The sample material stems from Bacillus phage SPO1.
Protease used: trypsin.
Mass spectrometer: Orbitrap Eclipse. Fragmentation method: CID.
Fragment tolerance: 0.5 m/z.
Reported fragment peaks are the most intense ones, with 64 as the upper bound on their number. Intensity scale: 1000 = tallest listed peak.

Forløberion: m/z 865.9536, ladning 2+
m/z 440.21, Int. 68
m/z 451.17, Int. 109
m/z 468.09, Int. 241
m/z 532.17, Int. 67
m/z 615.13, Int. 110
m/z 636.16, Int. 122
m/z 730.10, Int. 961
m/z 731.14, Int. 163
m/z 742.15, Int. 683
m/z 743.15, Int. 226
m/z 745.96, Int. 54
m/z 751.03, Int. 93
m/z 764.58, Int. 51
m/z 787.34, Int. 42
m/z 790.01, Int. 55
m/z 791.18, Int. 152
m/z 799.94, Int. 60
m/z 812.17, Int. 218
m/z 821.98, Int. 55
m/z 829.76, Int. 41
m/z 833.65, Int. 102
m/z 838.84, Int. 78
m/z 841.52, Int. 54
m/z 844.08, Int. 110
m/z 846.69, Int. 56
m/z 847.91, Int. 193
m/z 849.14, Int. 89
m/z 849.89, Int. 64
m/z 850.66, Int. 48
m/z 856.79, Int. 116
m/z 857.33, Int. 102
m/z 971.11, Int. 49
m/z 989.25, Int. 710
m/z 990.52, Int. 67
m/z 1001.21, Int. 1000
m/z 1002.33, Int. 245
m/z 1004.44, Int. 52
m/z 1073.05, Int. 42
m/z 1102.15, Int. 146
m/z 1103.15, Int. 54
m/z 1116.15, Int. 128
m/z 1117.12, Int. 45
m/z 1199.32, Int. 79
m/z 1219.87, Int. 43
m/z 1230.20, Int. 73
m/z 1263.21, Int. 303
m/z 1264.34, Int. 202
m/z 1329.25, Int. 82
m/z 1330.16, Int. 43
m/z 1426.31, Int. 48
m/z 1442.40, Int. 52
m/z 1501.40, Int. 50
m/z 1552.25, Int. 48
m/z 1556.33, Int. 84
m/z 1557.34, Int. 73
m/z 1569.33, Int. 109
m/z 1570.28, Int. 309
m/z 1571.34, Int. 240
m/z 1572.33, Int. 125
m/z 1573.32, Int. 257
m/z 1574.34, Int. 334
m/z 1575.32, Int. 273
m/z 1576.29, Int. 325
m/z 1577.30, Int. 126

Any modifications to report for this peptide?
The answer is yes: a TMTpro tag on the N-terminus.

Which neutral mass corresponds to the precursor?
It comes to 1729.893 Da, via (m/z − 1.00728) × 2.

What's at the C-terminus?
Residue: arginine (R).

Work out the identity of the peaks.
b1: 468.09
b2: 615.13
b3: 730.10
b3 isotope: 731.14
y6: 742.15
y6 isotope: 743.15
b4: 787.34
p-H2O++: 856.79
b6-H2O: 971.11
b6: 989.25
y9: 1001.21
y9 isotope: 1002.33
b7: 1102.15
b7 isotope: 1103.15
y10: 1116.15
y10 isotope: 1117.12
b8: 1230.20
y11: 1263.21
y11 isotope: 1264.34
b9: 1329.25
b9 isotope: 1330.16
b10: 1442.40
b11: 1556.33
b11 isotope: 1557.34

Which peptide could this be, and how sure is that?
(+304.21)-YFDGSDLQVINR - almost certain

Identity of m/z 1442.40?
The peak at m/z 1442.40 belongs to b10, i.e. the first 10 residues (YFDGSDLQVI), charge 1+.

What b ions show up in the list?
b1, b2, b3, b4, b6, b7, b8, b9, b10 and b11.